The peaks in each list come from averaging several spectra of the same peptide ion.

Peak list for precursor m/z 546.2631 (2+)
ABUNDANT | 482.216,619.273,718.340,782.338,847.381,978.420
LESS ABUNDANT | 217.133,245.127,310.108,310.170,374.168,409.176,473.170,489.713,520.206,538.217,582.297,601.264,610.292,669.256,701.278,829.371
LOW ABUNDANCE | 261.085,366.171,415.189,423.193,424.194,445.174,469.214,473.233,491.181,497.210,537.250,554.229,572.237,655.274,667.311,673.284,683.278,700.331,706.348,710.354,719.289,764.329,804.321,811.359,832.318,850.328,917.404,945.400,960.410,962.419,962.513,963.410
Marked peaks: 217.133 a2; 245.127 b2; 261.085 int. ME; 310.108 int. HGD; 310.170 y2; 366.171 int. EVH; 374.168 b3; 409.176 int. VHGD; 415.189 y7-H2O++; 423.193 int. EVHG; 424.194 y7++; 473.170 int. HGDY; 473.233 b4; 482.216 y4; 489.713 y8++; 497.210 int. MEVH; 537.250 precursor-H2O++; 582.297 a5; 601.264 y5-H2O; 610.292 b5; 619.273 y5; 667.311 b6; 700.331 y6-H2O; 718.340 y6; 764.329 b7-H2O; 782.338 b7; 829.371 y7-H2O; 847.381 y7; 917.404 a8; 945.400 b8; 960.410 y8-H2O; 978.420 y8
First choice: LMEVHGDYK
Certainty: confident
PTMs: none; Formula: C48H74N12O15S; Calculated monoisotopic mass: 1090.5117 Da; Explained intensity: 81%; Cleavages seen: 8 of 8; Order taken from the database: none

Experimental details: The sample was taken from Zea mays. The peptide ions were fragmented by CID.